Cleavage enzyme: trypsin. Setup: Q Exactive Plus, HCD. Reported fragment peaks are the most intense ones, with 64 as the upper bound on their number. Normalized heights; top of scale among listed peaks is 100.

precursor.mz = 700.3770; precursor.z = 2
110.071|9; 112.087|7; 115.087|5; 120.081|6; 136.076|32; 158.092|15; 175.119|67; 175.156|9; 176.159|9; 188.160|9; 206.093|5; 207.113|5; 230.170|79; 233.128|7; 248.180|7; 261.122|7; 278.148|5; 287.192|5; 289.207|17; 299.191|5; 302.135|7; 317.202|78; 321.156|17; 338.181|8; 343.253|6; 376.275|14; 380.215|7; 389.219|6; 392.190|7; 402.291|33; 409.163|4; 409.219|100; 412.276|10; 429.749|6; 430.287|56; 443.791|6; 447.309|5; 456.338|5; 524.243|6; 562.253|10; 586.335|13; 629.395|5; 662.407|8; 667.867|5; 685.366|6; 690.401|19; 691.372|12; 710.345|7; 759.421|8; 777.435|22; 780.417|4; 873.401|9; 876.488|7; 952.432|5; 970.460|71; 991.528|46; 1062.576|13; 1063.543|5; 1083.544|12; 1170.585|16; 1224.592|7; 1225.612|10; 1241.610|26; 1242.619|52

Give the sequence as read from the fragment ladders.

With a charge of 2+, the precursor at m/z 700.3770 amounts to 1398.739 Da as a neutral molecule.

y ions in order from the C-terminus, measured from water plus a proton (19.018):
y1 175.119: +156.101 = R
y2 338.181: +163.062 = Y
y3 409.219: +71.038 = A
y4 524.243: +115.024 = D
y6 710.345: +186.102 = a gap that may be S + V (this step gives no order)
y7 873.401: +163.056 = Y
y8 970.460: +97.059 = P
y9 1083.544: +113.084 = L/I
Delta mass, final y ion to intact peptide (MH+): 316.20 = S with the terminal +229.16

Series: b; read from: N-terminus; start: a proton (1.007):
b1 317.202: +316.195 = S with the terminal +229.16
b2 430.287: +113.085 = L/I
b4 690.401: +260.114 = a gap that may be L/I + M(+15.99), or P + Y (this step gives no order)
b5 777.435: +87.034 = S
b7 991.528: +214.093 = a gap that may be D + V (this step gives no order)
b8 1062.576: +71.048 = A
From the final b ion to the whole peptide (MH+ minus water): 319.16 = a gap that may be R + Y (this step gives no order)

Between the cleavages of b 777.435 and y 524.243, by the precursor mass: 99.08 = V

The matched sequence, (tmt)-SLPYSVDAYR, has a theoretical mass of 1398.735 Da. Caveat: nothing in these steps tells L from I.

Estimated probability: 99%
Ion assignments: {"imm(R-NH3)": 112.087, "imm(Y)": 136.076, "y1-NH3": 158.092, "y1": 175.119, "cleaved tag": 230.170, "int. PY-CO": 233.128, "int. PY": 261.122, "a1": 289.207, "int. SVD": 302.135, "b1": 317.202, "y2-NH3": 321.156, "y2": 338.181, "y3-NH3": 392.190, "a2": 402.291, "y3": 409.219, "b2-H2O": 412.276, "b2": 430.287, "y4": 524.243, "int. PYSVD": 562.253, "a4": 662.407, "b4": 690.401, "precursor-H2O++": 691.372, "y6": 710.345, "b5-H2O": 759.421, "b5": 777.435, "y7": 873.401, "y8": 970.460, "b7": 991.528, "b8": 1062.576, "y9": 1083.544}